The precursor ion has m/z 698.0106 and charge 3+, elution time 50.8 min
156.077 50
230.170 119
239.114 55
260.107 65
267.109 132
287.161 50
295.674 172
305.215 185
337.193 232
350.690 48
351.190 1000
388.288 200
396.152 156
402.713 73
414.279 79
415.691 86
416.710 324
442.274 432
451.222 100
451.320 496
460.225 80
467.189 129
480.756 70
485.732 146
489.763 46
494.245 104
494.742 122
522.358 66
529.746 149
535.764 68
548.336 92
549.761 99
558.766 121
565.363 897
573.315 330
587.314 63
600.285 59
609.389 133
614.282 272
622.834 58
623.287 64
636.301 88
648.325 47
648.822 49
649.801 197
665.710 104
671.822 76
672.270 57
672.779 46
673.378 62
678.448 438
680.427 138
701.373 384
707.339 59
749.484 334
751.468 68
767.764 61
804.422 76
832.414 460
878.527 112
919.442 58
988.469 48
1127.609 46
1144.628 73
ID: (tmtpro)-HMQMSS(ph)QEALNK(tmtpro) [very likely]
Elemental formula: C72[13C]14H145N20[15N]4O29PS2 | Mass error: -1.9 ppm | Explained intensity: 63% | Bond coverage: 10 of 11 | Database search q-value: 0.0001 | Protein's organism: Mus musculus | Stretches of unproven order: S6-Q7
Annotated peaks: y(1)+ (451.320); y(2)+ (565.363); y(3)+ (678.448); y(4)+ (749.484); y(5)+ (878.527); b(1)+ (442.274); b(2)+ (573.315); b(2)++ (287.161); b(3)+ (701.373); b(3)++ (351.190); b(4)+ (832.414); b(4)++ (416.710); b(5)+ (919.442); b(5)++ (460.225); b(8)++ (672.270); y(2)-NH3+ (548.336); b(5)-H2O++ (451.222); b(6)-H3PO4+ (988.469); b(6)-H3PO4++ (494.742); b(7)-H3PO4++ (558.766); b(8)-H3PO4++ (623.287); a(1)+ (414.279); a(3)+ (673.378); a(4)+ (804.422); int MQ (260.107); cleaved tag (305.215)

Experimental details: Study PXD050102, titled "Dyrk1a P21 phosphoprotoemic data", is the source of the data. Sampled organism(s): Mus musculus. Sample conditions: material: whole brain; time: postnatal day 21; extract: phosphopeptide immunoaffinity enrichment. The proteins were cleaved with trypsin. For these measurements the instrument was Orbitrap Fusion and fragmentation was done by HCD.